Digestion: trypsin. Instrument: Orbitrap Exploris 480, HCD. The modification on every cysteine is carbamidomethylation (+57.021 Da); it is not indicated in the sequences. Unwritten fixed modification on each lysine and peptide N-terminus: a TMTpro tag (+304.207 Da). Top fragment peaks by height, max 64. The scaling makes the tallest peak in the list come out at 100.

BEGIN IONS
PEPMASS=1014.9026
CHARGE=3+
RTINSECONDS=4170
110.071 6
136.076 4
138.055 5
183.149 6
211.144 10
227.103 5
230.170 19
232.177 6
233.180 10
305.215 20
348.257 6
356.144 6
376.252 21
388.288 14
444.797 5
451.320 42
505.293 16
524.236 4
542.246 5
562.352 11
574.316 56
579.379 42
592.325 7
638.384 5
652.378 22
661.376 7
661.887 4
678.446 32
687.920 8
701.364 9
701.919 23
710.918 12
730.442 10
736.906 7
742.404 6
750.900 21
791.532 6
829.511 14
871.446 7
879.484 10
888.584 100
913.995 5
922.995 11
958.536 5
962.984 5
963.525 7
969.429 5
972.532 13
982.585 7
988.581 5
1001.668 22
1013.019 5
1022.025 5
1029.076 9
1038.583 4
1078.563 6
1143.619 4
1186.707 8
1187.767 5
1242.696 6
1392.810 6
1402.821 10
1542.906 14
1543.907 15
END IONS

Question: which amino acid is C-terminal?
Lysine (K).

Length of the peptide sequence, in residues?
19 residues long.

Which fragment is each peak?
183.149 is internal-LP-CO, 211.144 is internal-LP, 227.103 is internal-PE, 305.215 is intact tag, 348.257 is a1, 356.144 is internal-PEE, 376.252 is b1, 444.797 is y5^2+, 451.320 is y1, 505.293 is b2, 542.246 is internal-PEESV, 562.352 is y2-NH3, 574.316 is b3-H3PO4, 579.379 is y2, 652.378 is b7-H3PO4^2+, 678.446 is y3, 701.364 is b7^2+, 701.919 is b8-H3PO4^2+, 730.442 is internal-PAEK, 742.404 is b5-H3PO4, 750.900 is b8^2+, 791.532 is y4, 829.511 is internal-PAEKV, 871.446 is b6-H3PO4, 879.484 is b11-H3PO4^2+, 888.584 is y5, 922.995 is b12-H3PO4^2+, 962.984 is b12-H2O^2+, 969.429 is b6, 972.532 is b13-H3PO4^2+, 1001.668 is y6, 1029.076 is b14-H3PO4^2+, 1187.767 is y8, 1402.821 is b8-H3PO4, 1542.906 is y11, 1543.907 is y11 isotope

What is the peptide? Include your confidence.
  AES[Phospho]PAEKVPEESVLPLVQK | very strong, 99%

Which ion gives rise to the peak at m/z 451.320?
That's y1 at m/z 451.320, in other words the last residue (K), charge 1+.